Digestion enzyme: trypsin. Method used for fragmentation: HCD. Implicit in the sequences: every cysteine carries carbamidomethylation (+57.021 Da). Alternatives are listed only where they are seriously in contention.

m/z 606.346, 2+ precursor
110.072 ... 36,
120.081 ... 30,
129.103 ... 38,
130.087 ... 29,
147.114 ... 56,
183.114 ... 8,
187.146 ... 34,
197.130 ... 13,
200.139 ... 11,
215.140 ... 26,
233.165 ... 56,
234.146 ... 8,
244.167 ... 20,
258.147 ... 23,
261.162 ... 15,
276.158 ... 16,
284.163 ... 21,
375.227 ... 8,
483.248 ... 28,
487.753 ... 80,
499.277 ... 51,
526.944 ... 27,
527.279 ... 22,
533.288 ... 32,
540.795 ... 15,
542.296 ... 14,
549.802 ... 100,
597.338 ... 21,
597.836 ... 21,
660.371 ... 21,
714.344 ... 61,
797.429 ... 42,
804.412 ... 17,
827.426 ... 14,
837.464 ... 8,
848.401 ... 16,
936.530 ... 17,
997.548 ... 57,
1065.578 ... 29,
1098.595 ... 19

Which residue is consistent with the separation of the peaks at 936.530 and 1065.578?
Gap: 129.048 | Match: glutamate (E) | Residue mass: 129.043

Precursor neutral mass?
The neutral mass is 1210.677 Da, from (m/z − 1.00728) × 2.

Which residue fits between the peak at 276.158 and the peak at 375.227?
Observed difference: 99.069. Matching residue: valine (V). Residue mass: 99.068.

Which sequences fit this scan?
ITSLHREVEK
Confidence in the match: almost certain
Other candidates: none found

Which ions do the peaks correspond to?
- 549.802: y9^2
- 997.548: y8
- 147.114: y1
- 499.277: y8^2
- 797.429: y6
- 129.103: y1-H2O
- 110.072: H immonium
- 187.146: a2
- 533.288: b9^2
- 1065.578: b9
- 130.087: y1-NH3
- 215.140: b2
- 258.147: y2-H2O
- 597.836: precursor-NH3^2
- 660.371: y5
- 284.163: b3-H2O
- 597.338: precursor-H2O^2
- 1098.595: y9
- 936.530: b8
- 276.158: y2
- 540.795: y9-H2O^2
- 197.130: b2-H2O
- 375.227: y3
- 837.464: b7

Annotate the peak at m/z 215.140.
The ion at m/z 215.140 is b2, corresponding to the first 2 residues (IT), charge 1+.

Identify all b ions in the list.
b2, b7, b8 and b9.